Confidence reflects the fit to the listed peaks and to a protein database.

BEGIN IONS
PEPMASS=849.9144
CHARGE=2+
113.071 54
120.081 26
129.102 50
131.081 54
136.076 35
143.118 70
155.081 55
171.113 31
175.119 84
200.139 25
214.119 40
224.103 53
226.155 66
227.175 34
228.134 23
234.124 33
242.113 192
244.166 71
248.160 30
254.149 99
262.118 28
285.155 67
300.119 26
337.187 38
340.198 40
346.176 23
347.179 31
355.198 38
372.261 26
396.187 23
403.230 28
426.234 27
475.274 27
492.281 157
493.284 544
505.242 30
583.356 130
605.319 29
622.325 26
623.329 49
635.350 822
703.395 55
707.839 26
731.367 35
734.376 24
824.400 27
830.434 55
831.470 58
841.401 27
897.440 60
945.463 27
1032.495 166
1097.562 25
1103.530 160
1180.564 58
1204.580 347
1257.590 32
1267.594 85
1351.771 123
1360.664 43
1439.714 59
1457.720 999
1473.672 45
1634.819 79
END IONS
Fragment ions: 583.356 is y5, 1267.594 is y11, 244.166 is y2, 143.118 is a2, 285.155 is b3, 226.155 is y2-H2O, 1180.564 is y10, 831.470 is y7, 129.102 is y1-H2O, 171.113 is b2, 841.401 is precursor-NH3++, 120.081 is imm F, 707.839 is y12++, 372.261 is y3
Shortlist:
1. GINFSSDM[+15.9949]TFPNKPK | probable, 90%
Chemical formula: C75H115N19O24S
Calculated monoisotopic mass: 1697.8083 Da
Explained intensity: 13%
Backbone bonds with an ion: 8 of 14
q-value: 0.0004
Measured neutral mass: 1697.814 Da
Order not fixed by the main ion series: G1-I2, S6-M8, T9-F10, P11-N12, P14-K15

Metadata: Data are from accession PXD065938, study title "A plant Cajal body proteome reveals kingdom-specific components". Sample origin: Nicotiana benthamiana. The enzyme used for digestion was trypsin. Charge deconvolution was applied to those fragments whose charge was readable.